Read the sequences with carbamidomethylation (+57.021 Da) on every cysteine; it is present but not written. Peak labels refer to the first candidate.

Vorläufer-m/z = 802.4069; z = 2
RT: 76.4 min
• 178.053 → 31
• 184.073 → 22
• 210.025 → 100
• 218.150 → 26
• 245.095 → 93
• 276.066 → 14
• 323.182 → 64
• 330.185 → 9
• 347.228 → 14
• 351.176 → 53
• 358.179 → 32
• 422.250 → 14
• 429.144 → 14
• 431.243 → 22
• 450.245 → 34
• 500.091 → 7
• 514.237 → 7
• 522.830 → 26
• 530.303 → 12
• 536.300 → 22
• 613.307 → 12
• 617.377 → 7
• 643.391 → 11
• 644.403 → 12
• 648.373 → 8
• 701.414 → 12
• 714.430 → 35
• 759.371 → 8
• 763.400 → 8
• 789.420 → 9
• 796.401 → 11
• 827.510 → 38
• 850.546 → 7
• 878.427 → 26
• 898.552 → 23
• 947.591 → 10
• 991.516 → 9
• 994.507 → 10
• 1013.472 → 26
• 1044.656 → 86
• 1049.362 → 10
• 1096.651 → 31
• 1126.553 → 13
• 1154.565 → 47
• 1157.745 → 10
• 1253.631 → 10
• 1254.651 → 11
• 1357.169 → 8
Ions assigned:
a4+ 323.182
y3+ 347.228
b4+ 351.176
a5+ 422.250
b5+ 450.245
b6+ 613.307
y6+ 648.373
y7+ 763.400
y8+ 878.427
y9+ 991.516
b10+ 1013.472
b11+ 1126.553
y10+ 1154.565
y11+ 1253.631
Top hit: VGGHVYIDDGLMSLK
Certainty: 0.90
Formula: C71H114N18O22S | Error: -5.2 ppm | Intensity explained: 30% | Bond coverage: 9 of 14 | Protein: Pyruvate kinase (pk, B5DGU1) | Location: 169-183 | Measured neutral mass: 1602.799 Da | Order taken from the database: V1-H4, S13-K15

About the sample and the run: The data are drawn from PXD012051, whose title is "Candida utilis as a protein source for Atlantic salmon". The sample was taken from Salmo salar. Conditions of this sample: material: blood plasma. enzyme=trypsin. The instrument was Q Exactive.